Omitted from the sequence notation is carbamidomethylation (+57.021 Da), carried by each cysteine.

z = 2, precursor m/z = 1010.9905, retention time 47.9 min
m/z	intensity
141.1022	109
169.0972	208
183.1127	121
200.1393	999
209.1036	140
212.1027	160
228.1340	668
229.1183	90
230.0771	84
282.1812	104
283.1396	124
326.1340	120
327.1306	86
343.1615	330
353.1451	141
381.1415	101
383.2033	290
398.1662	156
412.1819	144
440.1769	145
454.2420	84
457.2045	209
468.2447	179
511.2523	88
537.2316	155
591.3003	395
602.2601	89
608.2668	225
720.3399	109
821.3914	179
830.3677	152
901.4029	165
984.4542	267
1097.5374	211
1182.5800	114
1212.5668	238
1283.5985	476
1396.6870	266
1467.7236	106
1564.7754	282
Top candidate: NIDNPALADIYTEHAHQV (99%)
Mods: none | Formula: C88H133N25O30 | Mass error: +0.7 ppm | Protein: WD repeat-containing protein 1 (WDR1, O75083) | Order not fixed by the main ion series: N1-I2, H16-V18
Annotation:
383.2033  y3
454.2420  y4
591.3003  y5
720.3399  y6
821.3914  y7
984.4542  y8
1097.5374  y9
1212.5668  y10
1283.5985  y11
1396.6870  y12
1467.7236  y13
1564.7754  y14
228.1340  b2
343.1615  b3
457.2045  b4
229.1183  y2-NH3
326.1340  b3-NH3
440.1769  b4-NH3
537.2316  b5-NH3
608.2668  b6-NH3
1182.5800  b11-H2O
200.1393  a2
141.1022  internal PA-CO
169.0972  internal PA
209.1036  internal HA
212.1027  internal NP
230.0771  internal DN
282.1812  internal PAL
283.1396  internal NPA
327.1306  internal DNP
398.1662  internal DNPA
468.2447  internal PALAD

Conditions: Biological source: Homo sapiens. The sample: clinical group: histologically normal; time: adult; material: monocytes; extract: basic reversed-phase peptide fractionation; method: basic reversed-phase fractionation, LTQ Orbitrap Elite; fraction: 17. The method of fragmentation was HCD.